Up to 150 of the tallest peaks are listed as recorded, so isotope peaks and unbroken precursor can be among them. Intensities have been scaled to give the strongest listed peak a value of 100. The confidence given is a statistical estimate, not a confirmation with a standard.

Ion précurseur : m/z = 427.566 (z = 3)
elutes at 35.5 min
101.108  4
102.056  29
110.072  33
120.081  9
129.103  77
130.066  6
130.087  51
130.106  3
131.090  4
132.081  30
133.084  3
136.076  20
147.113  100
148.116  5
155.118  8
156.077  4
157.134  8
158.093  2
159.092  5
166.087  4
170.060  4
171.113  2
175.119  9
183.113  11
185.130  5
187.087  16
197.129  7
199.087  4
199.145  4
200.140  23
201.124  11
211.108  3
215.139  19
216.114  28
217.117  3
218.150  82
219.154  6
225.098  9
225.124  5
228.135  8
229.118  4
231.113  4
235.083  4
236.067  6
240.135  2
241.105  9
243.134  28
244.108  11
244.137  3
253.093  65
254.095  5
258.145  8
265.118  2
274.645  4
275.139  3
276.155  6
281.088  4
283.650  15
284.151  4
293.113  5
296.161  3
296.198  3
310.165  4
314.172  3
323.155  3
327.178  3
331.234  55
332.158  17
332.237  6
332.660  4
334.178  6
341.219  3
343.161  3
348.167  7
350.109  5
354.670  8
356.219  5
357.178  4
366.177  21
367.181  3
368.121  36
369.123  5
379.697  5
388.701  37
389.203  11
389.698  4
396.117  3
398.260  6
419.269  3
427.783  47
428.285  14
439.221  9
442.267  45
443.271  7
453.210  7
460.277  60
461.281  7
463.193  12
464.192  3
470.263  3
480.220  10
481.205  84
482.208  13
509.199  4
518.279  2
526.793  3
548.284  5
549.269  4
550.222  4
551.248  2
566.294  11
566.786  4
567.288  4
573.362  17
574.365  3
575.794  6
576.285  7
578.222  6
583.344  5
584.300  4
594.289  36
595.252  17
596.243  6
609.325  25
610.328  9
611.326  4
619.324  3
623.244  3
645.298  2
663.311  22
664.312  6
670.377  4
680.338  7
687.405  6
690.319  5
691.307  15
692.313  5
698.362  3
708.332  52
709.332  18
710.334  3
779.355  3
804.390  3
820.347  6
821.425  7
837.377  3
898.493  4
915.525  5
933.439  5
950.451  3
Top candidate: IDHDLNIELAK (confidence 0.99)
Calculated mass: 1279.6772 Da | Matched intensity: 67% | Protein: NAD-dependent epimerase/dehydratase domain-containing protein (FUG_LOCUS323999, A0A2H3G4T5) | Protein positions: 91-101
Ions assigned:
ion	m/z
Imm-K	101.108
Imm-E	102.056
Imm-H	110.072
y1-H2O	129.103
y1-NH3	130.087
y1-H2O iso1	130.106
y1-NH3 iso1	131.090
y1	147.113
y1 iso1	148.116
int(LA-CO)	157.134
int(LA)	185.130
y2-H2O	200.140
a2	201.124
b2-H2O	211.108
int(IE-CO)	215.139
y2	218.150
y2 iso1	219.154
int(DH-CO)	225.098
int(IE-H2O)	225.124
int(LN)	228.135
b2	229.118
b4^2	241.105
int(IE)	243.134
int(IE) iso1	244.137
int(DH)	253.093
int(DH) iso1	254.095
int(ELA-H2O)	296.161
int(ELA)	314.172
y3	331.234
y3 iso1	332.237
int(LNI)	341.219
int(DLN)	343.161
b3-H2O	348.167
b6^2	354.670
int(IEL)	356.219
int(NIE)	357.178
b3	366.177
b3 iso1	367.181
int(DHD)	368.121
int(DHD) iso1	369.123
y4-H2O	442.267
y4-H2O iso1	443.271
a4	453.210
y4	460.277
y4 iso1	461.281
b4-H2O	463.193
b4-H2O iso1	464.192
int(LNIE)	470.263
int(HDLN)	480.220
b4	481.205
b4 iso1	482.208
y9-NH3^2	518.279
y9^2	526.793
a5	566.294
y5	573.362
y5 iso1	574.365
y10-NH3^2	575.794
b5-H2O	576.285
y10^2	584.300
b5	594.289
y6-NH3	670.377
a6	680.338
y6	687.405
b6-H2O	690.319
b6-NH3	691.307
b6-NH3 iso1	692.313
b6	708.332
b6 iso1	709.332
b6 iso2	710.334
b7-NH3	804.390
y8-NH3	898.493
b8-NH3	933.439
b8	950.451

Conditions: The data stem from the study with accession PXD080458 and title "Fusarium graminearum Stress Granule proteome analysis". Organism: Fusarium graminearum. Conditions of this sample: extract: stress granule-enriched fraction. Protease for the digest: trypsin. The data come from Q Exactive.